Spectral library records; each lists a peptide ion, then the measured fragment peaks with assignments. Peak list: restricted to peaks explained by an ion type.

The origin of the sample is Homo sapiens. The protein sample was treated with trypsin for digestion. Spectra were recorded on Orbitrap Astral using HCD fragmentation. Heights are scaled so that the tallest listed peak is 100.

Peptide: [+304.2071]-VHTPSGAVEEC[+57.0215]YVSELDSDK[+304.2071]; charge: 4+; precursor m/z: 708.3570
(136.075,100) = imm Y,
(451.319,73) = y1,
(736.361,66) = b11++,
(591.822,63) = b9++,
(656.344,55) = b10++,
(768.406,47) = y4,
(653.377,46) = y3,
(477.768,43) = b7++,
(642.387,34) = b3,
(527.303,32) = b8++,
(566.346,27) = y2,
(217.082,22) = int. SE,
(727.359,20) = b11-H2O++,
(259.091,17) = int. EE,
(954.533,16) = b7,
(881.492,15) = y5,
(817.893,15) = b12++,
(647.339,14) = b10-H2O++,
(541.343,13) = b2,
(305.215,12) = tag ion,
(404.285,11) = b1,
(199.071,10) = int. SE-H2O,
(1053.599,10) = b8,
(201.123,10) = int. VE-CO,
(229.119,9) = int. VE,
(1010.534,9) = y6,
(241.082,8) = int. EE-H2O,
(750.392,8) = y4-H2O,
(271.173,8) = b2++,
(189.087,7) = int. SE-CO,
(433.245,7) = b6-H2O++,
(324.101,7) = int. C[+57.0215]Y
Confidence: 0.99

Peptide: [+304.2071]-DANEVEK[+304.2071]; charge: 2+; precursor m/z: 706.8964
(833.433,100) = b5,
(734.363,87) = b4,
(420.243,67) = b1,
(451.319,63) = y1,
(679.431,53) = y3,
(962.470,49) = b6,
(993.558,30) = y6,
(580.362,30) = y2,
(305.214,25) = tag ion,
(605.322,23) = b3,
(697.890,21) = p-H2O++,
(577.326,17) = a3,
(805.438,16) = a5,
(922.522,16) = y5,
(491.280,14) = b2,
(562.348,11) = y2-H2O
Confidence: 0.98

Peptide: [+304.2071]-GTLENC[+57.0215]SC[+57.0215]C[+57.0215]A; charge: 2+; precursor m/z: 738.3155
(819.453,100) = b5,
(576.365,98) = b3,
(705.409,85) = b4,
(250.084,61) = y2,
(463.284,49) = b2,
(232.074,37) = y2-H2O,
(408.099,34) = int. C[+57.0215]SC[+57.0215],
(677.412,26) = a4,
(362.234,21) = b1,
(410.115,20) = y3,
(548.373,19) = a3,
(802.425,16) = b5-NH3,
(1066.509,15) = b7,
(979.482,13) = b6,
(435.286,10) = a2
Confidence: 0.99

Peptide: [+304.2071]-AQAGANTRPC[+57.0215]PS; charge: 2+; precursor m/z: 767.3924
(537.801,100) = b8++,
(959.434,87) = y9,
(376.249,82) = b1,
(203.103,76) = y2,
(1158.529,74) = y11,
(460.184,72) = y4,
(504.311,56) = b2,
(703.400,46) = b5,
(758.889,43) = p-NH3++,
(814.349,37) = y7-NH3,
(476.316,37) = a2,
(305.216,36) = tag ion,
(348.258,30) = a1,
(918.498,28) = b7
Confidence: 0.99